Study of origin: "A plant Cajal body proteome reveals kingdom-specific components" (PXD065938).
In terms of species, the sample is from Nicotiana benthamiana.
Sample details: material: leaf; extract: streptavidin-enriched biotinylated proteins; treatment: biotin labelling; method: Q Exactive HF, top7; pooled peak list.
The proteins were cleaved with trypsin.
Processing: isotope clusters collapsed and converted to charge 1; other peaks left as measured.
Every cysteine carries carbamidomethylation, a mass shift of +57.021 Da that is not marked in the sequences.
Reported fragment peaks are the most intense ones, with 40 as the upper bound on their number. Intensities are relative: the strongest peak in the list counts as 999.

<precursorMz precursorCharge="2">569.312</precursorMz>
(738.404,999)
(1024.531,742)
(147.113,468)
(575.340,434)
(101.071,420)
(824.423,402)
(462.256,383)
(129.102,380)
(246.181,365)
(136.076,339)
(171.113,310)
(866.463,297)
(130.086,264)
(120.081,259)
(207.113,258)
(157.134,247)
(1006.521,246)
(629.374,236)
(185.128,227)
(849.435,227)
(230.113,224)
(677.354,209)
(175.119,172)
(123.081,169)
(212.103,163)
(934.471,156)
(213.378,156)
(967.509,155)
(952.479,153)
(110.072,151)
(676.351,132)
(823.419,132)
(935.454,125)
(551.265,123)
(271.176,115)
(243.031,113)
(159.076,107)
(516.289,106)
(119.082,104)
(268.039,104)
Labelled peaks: 147.113 y1, 246.181 y2, 462.256 y4, 575.340 y5, 738.404 y6, 866.463 y7, 967.509 y8, 1024.531 y9, 171.113 b2, 129.102 y1-H2O, 130.086 y1-NH3, 849.435 y7-NH3, 1006.521 y9-H2O, 159.076 internal GT, 212.103 internal TQ-H2O, 230.113 internal TQ, 101.071 Imm-Q, 136.076 Imm-Y
Sequence: LGTQYLSEVK
Certainty: 99%
Also possible: nothing close
Modifications: none | Chemical formula: C51H84N12O17 | Calculated mass: 1136.6077 Da | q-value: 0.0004 | Order taken from the database: S7-E8